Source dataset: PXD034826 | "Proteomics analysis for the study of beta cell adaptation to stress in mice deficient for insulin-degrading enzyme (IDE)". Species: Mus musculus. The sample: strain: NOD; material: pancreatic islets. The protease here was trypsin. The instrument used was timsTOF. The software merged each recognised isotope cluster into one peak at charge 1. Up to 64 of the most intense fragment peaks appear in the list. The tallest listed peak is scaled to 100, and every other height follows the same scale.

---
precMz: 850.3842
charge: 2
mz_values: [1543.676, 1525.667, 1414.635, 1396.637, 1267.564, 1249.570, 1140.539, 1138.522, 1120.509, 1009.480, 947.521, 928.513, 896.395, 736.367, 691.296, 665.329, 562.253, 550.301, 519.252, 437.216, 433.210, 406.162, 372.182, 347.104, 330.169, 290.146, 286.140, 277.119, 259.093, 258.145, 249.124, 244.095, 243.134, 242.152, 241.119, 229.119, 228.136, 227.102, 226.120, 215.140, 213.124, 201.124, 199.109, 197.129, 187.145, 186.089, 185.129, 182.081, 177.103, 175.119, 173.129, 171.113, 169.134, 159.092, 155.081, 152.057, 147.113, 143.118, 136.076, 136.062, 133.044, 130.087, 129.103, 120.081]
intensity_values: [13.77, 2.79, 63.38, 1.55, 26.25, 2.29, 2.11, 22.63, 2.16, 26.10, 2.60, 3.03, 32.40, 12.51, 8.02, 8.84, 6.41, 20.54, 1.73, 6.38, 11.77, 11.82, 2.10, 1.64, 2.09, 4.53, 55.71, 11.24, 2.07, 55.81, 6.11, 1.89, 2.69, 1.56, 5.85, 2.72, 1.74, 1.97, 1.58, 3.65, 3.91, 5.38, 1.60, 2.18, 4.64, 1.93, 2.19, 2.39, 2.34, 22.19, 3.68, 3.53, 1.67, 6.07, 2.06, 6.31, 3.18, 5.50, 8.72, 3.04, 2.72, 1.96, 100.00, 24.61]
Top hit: (+57.02)-VEFEELC(+57.02)ADLFDR (0.80)
Annotation: immonium F 120.081, a1 129.103, immonium C(cam) 133.044, y1 175.119, int. DL-CO 201.124, int. EL-CO 215.140, int. DL 229.119, int. EL 243.134, int. EF-CO 249.124, a2 258.145, int. EE 259.093, int. EF 277.119, b2 286.140, y2 290.146, int. C(+57.02)AD 347.104, int. EFE 406.162, b3 433.210, y3 437.216, y4 550.301, b4 562.253, y5 665.329, b5 691.296, y6 736.367, y7 896.395, y8 1009.480, y9-H2O 1120.509, y9 1138.522, y10 1267.564, y11-H2O 1396.637, y11 1414.635, b12 1525.667, y12 1543.676